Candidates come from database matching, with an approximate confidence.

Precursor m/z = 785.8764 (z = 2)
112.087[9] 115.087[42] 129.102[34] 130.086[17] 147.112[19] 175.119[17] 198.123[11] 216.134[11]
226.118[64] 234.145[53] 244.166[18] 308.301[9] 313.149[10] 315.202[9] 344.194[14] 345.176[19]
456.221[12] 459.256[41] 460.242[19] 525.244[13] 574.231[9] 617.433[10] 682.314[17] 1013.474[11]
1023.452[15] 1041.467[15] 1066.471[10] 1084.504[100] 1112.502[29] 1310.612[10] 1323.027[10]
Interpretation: (pyro)-QTSRPEAGSGSAPQSK, probability 90%
Modified residues: cyclisation to pyroglutamate on the N-terminus; Calculated mass: 1569.7383 Da; Precursor error: -0.0 ppm; Bond coverage: 6 of 15; Organism: Chlamydomonas reinhardtii
Identified fragments: 112.09 [imm(R-NH3)]; 129.10 [y1-H2O]; 130.09 [y1-NH3]; 147.11 [y1]; 216.13 [y2-H2O]; 234.15 [y2]; 313.15 [int PQS]; 344.19 [y3-H2O]; 345.18 [y3-NH3]; 456.22 [b4]; 459.26 [y4]; 682.31 [b6]; 1023.45 [b11-H2O]; 1041.47 [b11]; 1084.50 [a12]; 1112.50 [b12]

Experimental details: The sample was obtained from Chlamydomonas reinhardtii. Conditions of this sample: strain: M32; genotype: wild type; material: isolated cilia. Cleaved with trypsin. Instrument and fragmentation method: Q Exactive HF, HCD.